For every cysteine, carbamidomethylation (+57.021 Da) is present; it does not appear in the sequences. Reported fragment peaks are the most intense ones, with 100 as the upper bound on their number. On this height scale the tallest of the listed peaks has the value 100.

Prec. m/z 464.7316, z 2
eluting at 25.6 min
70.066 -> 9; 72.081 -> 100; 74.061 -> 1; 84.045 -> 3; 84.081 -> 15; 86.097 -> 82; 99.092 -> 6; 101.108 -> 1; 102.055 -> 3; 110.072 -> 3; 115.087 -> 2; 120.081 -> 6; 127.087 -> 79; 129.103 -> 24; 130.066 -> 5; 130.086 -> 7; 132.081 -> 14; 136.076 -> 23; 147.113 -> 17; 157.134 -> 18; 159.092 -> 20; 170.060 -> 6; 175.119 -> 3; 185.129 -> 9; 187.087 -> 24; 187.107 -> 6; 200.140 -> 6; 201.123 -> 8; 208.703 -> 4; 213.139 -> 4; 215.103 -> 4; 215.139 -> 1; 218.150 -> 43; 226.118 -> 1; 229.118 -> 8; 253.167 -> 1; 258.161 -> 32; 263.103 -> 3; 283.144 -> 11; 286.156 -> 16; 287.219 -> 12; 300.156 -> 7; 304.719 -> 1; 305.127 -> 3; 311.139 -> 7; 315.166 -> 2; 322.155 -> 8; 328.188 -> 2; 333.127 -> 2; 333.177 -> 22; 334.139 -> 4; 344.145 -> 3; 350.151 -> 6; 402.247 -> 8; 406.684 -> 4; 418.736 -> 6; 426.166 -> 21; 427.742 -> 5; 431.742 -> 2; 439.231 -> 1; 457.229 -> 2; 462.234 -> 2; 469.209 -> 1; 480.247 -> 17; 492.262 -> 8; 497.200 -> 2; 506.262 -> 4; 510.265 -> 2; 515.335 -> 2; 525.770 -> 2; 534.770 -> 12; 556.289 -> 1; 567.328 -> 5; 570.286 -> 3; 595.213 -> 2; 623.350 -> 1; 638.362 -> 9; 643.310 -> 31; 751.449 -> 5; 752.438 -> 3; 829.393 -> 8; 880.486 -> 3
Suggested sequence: VWYFDAK
Match confidence: almost certain
Lower-ranked matches: none
Modifications: none
Chemical formula: C47H61N9O11
Theoretical neutral mass: 927.4491 Da
Error: -0.4 ppm
Matched intensity: 53%
Bonds covered: 6 of 6
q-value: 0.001
Protein match: Prolyl hydroxylase EGLN2 (EGLN2, Q96KS0)
Location: 372-378
Observed mass: 927.449 Da
Explained peaks:
- y1, 147.113
- y2, 218.150
- y3, 333.177
- y4, 480.247
- y5, 643.310
- y5^2, 322.155
- y6, 829.393
- b2, 286.156
- y1-H2O, 129.103
- y1-NH3, 130.086
- y2-H2O, 200.140
- y2-NH3, 201.123
- y3-H2O, 315.166
- y4-H2O, 462.234
- y6-NH3^2, 406.684
- a2, 258.161
- int(FD), 263.103
- int(YF-CO), 283.144
- int(YF), 311.139
- int(FDA), 334.139
- int(WY), 350.151
- int(YFD), 426.166
- imm(V), 72.081
- imm(K-NH3), 84.081
- imm(K), 101.108
- imm(F), 120.081
- imm(Y), 136.076
- imm(W), 159.092

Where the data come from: The sample was prepared from Homo sapiens. The sample: material: cell lysate GST pull-down; extract: GST affinity purification, tryptic peptides. Digestion of the proteins employed trypsin. Fragmentation: HCD; instrument: Q Exactive.